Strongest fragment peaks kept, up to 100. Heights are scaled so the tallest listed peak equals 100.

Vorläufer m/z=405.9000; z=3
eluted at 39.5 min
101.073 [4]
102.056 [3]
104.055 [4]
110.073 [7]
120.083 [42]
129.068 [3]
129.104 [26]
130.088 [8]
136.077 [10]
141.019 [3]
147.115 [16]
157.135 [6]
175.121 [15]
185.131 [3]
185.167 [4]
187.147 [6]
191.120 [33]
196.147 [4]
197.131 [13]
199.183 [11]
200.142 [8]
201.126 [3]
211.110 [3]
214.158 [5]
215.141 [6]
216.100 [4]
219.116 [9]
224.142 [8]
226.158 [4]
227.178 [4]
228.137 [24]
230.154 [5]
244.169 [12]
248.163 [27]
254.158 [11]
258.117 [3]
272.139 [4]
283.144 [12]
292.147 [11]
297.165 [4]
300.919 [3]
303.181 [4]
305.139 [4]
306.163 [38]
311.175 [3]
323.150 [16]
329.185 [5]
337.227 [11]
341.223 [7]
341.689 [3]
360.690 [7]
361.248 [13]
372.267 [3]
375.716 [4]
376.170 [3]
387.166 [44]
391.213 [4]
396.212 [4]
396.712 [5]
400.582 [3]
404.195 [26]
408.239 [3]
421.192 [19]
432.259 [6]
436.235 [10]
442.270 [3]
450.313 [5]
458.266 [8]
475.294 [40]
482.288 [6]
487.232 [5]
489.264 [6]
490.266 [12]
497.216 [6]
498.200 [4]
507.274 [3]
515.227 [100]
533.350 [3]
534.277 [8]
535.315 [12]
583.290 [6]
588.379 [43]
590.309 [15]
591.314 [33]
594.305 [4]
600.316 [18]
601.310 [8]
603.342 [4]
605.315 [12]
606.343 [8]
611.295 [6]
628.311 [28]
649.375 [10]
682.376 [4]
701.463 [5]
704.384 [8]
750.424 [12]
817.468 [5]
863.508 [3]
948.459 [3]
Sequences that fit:
1. RDDQIINLTK [very strong]
Modifications: none; Monoisotopic mass: 1214.6619 Da; Bond coverage: 8 of 9; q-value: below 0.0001; Organism: Leuconostoc gelidum; Measured neutral mass: 1214.678 Da; Stretches of unproven order: R1-D2
Fragment ions:
101.073: immonium Q
129.104: y1-H2O+
130.088: y1-NH3+
147.115: y1+
230.154: y2-H2O+
248.163: y2+
258.117: b4++
272.139: b2+
311.175: int. NLT-H2O
329.185: int. NLT
341.223: int. IIN
361.248: y3+
387.166: b3+
442.270: int. INLT
458.266: y4-NH3+
475.294: y4+
487.232: a4+
497.216: b4-H2O+
498.200: b4-NH3+
515.227: b4+
588.379: y5+
600.316: a5+
628.311: b5+
701.463: y6+
Another precursor seems to contribute: QLILTNYKPK [z=3] - y2+ 244.169, y3+ 372.267, y5+ 649.375, y6+ 750.424, y7+ 863.508

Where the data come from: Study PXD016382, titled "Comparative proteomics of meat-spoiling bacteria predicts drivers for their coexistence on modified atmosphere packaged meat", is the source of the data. Five meat-spoiling bacteria (Brochothrix thermosphacta and four lactic acid bacteria of the genera Carnobacterium and Leuconostoc) were grown in a meat simulation medium under constant aeration with air, 100% N2, 30% CO2/70% O2 or 30% CO2/70% N2. The study asks how oxygen and carbon dioxide reshape each species' proteome, using label-free quantitative proteomics of exponential-phase cells from triplicate cultures. The sample: material: bacterial cells; medium: meat simulation medium; time: exponential growth phase. For digestion, trypsin was used. Setup: Q Exactive HF-X, HCD.